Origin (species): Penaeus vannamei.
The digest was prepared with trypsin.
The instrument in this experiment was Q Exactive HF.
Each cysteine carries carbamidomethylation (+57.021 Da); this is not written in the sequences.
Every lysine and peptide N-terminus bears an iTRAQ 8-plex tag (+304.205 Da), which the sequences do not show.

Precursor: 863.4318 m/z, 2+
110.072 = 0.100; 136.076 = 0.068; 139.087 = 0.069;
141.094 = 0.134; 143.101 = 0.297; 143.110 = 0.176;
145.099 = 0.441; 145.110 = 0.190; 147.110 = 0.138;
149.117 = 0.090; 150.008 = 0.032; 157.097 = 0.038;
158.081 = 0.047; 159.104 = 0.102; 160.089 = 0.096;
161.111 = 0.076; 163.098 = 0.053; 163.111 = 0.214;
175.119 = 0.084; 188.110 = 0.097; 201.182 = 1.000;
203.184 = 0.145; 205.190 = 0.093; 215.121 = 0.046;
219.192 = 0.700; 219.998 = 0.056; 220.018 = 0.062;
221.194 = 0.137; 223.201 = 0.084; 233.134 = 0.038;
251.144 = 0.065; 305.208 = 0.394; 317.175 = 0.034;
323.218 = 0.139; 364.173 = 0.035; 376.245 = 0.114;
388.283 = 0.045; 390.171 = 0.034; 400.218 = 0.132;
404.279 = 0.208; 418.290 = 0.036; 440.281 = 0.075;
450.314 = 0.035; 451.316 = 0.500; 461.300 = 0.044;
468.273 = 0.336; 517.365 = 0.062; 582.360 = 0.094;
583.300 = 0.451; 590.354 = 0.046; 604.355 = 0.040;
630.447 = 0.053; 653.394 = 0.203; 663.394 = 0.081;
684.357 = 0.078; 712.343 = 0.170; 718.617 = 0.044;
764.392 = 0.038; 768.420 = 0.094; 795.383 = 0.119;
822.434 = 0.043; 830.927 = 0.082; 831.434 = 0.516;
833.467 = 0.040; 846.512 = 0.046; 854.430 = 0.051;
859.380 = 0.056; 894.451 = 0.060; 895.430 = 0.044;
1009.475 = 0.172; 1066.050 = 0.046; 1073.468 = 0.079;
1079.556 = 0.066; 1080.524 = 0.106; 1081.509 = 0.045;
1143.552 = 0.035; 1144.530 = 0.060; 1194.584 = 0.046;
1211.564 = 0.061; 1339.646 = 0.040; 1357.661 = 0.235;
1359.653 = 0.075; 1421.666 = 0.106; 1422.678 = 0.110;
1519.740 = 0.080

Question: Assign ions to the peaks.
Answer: {"451.316": "y(1)", "582.360": "y(2)", "653.394": "y(3)", "768.420": "y(4)", "1143.552": "y(7)", "468.273": "b(1)", "583.300": "b(2)", "712.343": "b(3)", "859.380": "b(4)", "1073.468": "b(6)", "795.383": "b(4)-CH4SO", "894.451": "b(5)-CH4SO", "1009.475": "b(6)-CH4SO", "440.281": "a(1)", "684.357": "a(3)", "831.434": "precursor-CH4SO^2", "854.430": "precursor-H2O^2", "136.076": "Imm-Y"}

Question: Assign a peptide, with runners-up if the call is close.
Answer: YDEM[Oxidation]VDAMK 99%